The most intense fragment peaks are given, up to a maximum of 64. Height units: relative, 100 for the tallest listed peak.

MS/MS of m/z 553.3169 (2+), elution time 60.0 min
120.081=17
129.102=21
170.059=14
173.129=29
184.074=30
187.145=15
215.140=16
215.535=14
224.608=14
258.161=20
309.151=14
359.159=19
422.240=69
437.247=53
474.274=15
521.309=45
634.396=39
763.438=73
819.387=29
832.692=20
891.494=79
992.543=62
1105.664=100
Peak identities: 763.44 -> y6; 992.54 -> y8; 215.14 -> b2; 891.49 -> b7; 437.25 -> b7-H2O++; 187.15 -> a2
Shortlist:
* LTQYKKEPV - 90%
Chemical formula: C51H84N12O15
Precursor mass error: +1.2 ppm
Intensity explained: 37%
Bonds covered: 4 of 8
Protein's organism: Homo sapiens
Observed mass: 1104.619 Da

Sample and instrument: Derived from Homo sapiens. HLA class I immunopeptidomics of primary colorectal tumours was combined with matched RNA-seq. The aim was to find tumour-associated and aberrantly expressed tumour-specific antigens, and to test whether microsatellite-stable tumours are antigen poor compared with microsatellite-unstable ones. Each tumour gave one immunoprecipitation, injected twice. Protease digestion: not performed. Instrument: Orbitrap Ascend.